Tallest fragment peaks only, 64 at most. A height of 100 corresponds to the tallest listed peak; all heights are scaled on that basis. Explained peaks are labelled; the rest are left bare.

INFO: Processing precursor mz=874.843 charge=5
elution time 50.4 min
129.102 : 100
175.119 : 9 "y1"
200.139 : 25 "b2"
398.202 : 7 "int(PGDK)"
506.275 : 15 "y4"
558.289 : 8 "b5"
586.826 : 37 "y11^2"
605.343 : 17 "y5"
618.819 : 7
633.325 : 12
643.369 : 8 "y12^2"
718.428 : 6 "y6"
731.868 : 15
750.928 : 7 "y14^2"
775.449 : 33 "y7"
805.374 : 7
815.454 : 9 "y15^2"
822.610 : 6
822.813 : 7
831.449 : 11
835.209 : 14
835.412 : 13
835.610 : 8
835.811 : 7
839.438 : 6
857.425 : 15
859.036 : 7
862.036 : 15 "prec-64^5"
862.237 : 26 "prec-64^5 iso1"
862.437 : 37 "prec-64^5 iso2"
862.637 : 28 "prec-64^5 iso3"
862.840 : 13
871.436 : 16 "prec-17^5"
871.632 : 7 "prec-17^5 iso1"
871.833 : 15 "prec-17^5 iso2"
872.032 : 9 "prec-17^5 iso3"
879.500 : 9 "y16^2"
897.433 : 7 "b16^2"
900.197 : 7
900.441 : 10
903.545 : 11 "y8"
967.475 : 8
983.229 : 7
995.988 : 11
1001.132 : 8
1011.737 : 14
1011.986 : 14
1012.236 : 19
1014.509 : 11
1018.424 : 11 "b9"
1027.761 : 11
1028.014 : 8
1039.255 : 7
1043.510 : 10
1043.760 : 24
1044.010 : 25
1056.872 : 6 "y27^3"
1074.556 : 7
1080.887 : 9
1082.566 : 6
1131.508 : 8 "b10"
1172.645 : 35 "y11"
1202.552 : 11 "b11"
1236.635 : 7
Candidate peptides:
1. AKKDDTDDEIAKYDGKWEVEEM(ox)KESKLPGDKGLVLMSR | 90%
Modified residues: oxidation on M22; Chemical formula: C188H305N49O66S2; Bond coverage: 17 of 37; Source protein: Calnexin (CANX, P27824); Protein positions: 88-125; Protein's organism: Homo sapiens

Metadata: Organism(s): Homo sapiens. Sample details: clinical group: histologically normal; time: fetal; material: liver; extract: basic reversed-phase peptide fractionation; method: basic reversed-phase fractionation, LTQ Orbitrap Elite; fraction: 06. The peptides result from digestion with trypsin. Precursor fragmentation: HCD.